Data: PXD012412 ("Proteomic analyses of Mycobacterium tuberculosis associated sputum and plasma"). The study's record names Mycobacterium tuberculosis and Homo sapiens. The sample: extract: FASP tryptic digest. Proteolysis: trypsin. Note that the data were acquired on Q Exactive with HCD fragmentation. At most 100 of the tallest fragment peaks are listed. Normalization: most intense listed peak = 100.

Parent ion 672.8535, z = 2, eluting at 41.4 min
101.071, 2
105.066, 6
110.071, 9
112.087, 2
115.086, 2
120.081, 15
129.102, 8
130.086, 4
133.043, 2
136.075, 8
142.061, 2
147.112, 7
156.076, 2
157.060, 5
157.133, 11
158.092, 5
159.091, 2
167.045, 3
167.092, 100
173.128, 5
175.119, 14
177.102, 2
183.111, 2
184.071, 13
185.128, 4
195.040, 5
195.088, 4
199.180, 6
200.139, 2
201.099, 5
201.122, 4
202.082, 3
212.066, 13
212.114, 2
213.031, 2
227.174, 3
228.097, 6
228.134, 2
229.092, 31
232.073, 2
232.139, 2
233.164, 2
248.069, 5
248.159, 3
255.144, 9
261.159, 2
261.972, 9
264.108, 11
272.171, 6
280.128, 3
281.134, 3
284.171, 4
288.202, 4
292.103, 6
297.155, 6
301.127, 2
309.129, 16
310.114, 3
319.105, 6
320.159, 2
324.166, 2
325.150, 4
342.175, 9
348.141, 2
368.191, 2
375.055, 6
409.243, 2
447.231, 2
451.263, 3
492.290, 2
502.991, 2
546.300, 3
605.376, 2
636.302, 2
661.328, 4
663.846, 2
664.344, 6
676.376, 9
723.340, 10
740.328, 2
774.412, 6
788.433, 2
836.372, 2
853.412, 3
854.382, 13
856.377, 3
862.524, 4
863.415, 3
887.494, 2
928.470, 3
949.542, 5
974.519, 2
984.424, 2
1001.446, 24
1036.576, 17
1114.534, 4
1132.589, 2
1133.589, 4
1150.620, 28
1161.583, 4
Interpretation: H[Carbamidomethyl]NSSGSILFLGR
Reliability: more likely than not
Also possible: [Carbamidomethyl]-HNSSGSILFLGR (less likely)
The doubt is over which residue is modified.
From protein: Leukocyte elastase inhibitor (SERPINB1, P30740)
Protein positions: 364-375
Precursor neutral mass: 1343.692 Da
Ions assigned under the best match: 110.071 = immonium H, 112.087 = immonium R-NH3, 120.081 = immonium F, 158.092 = y1-NH3, 167.092 = a1, 175.119 = y1, 232.139 = y2, 281.134 = a2, 292.103 = b2-NH3, 309.129 = b2, 492.290 = y4, 605.376 = y5, 663.846 = p-H2O++, 664.344 = p-NH3++, 740.328 = b7, 853.412 = b8, 949.542 = y9, 1036.576 = y10, 1133.589 = y11-NH3, 1150.620 = y11